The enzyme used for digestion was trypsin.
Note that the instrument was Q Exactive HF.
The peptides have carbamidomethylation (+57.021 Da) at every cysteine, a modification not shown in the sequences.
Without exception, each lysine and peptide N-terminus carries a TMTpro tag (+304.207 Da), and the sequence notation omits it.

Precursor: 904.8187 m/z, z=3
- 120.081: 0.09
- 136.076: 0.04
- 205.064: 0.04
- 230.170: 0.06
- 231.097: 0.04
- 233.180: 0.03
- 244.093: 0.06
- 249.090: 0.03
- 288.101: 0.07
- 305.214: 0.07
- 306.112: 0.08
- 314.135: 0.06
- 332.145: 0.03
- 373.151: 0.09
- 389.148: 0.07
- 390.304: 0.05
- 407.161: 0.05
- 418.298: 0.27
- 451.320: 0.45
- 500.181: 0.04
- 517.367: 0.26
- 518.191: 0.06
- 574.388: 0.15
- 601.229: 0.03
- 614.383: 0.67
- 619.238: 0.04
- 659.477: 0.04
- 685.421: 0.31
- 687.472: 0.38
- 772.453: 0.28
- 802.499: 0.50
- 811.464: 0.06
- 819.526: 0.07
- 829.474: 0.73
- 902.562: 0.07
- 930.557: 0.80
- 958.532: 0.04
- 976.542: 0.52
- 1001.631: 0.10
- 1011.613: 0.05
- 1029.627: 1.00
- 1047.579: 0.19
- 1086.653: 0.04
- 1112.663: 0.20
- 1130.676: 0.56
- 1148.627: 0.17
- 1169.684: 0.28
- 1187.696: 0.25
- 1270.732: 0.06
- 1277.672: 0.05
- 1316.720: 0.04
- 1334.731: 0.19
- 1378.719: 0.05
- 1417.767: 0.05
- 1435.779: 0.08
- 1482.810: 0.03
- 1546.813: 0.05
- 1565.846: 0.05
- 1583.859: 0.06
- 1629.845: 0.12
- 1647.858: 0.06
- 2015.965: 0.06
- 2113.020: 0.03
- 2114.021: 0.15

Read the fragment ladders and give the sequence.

A precursor at m/z 904.8187 with charge 3+ means a neutral mass of 2711.434 Da.

y ladder from the C-terminus, baseline water + proton = 19.018:
y1 451.320: +432.302 = K(+304.21)
y2 614.383: +163.063 = Y
y3 685.421: +71.038 = A
y4 772.453: +87.032 = S
y5 829.474: +57.021 = G
y6 976.542: +147.068 = F
y7 1047.579: +71.037 = A
y8 1148.627: +101.048 = T
y9 1277.672: +129.045 = E
y10 1378.719: +101.047 = T
MH+ - last y ion: 1333.72 = unidentified residues

b series from the N-terminal end, starting value H+ (1.007):
b1 418.298: +417.291 = L/I with the terminal +304.21
b2 517.367: +99.069 = V
b3 574.388: +57.021 = G
b4 687.472: +113.084 = L/I
b5 802.499: +115.027 = D
b6 930.557: +128.058 = Q
b7 1029.627: +99.070 = V
b8 1130.676: +101.049 = T
b9 1187.696: +57.020 = G
b10 1334.731: +147.035 = M(+15.99)
b11 1435.779: +101.048 = T

The spectrum is assigned to IVGLDQVTGM[Oxidation]TETAFGSAYK, calculated mass 2711.434 Da. These steps cannot tell L from I.

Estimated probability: 99%
Explained peaks: immonium F (120.081), immonium Y (136.076), internal GM[Oxidation] (205.064), internal TE (231.097), internal DQ (244.093), internal M[Oxidation]T (249.090), internal TGM[Oxidation]-H2O (288.101), whole tag (305.214), internal TGM[Oxidation] (306.112), internal TET-H2O (314.135), internal TET (332.145), a1 (390.304), internal TGM[Oxidation]T (407.161), b1 (418.298), y1 (451.320), b2 (517.367), b3 (574.388), y2 (614.383), a4 (659.477), y3 (685.421), b4 (687.472), y4 (772.453), b5 (802.499), y5-H2O (811.464), y5 (829.474), a6 (902.562), b6 (930.557), y6-H2O (958.532), y6 (976.542), a7 (1001.631), b7-H2O (1011.613), b7 (1029.627), y7 (1047.579), b8-H2O (1112.663), b8 (1130.676), y8 (1148.627), b9-H2O (1169.684), b9 (1187.696), b10-CH4SO (1270.732), y9 (1277.672), b10-H2O (1316.720), b10 (1334.731), y10 (1378.719), b11-H2O (1417.767), b11 (1435.779), b12-H2O (1546.813), b13-H2O (1647.858)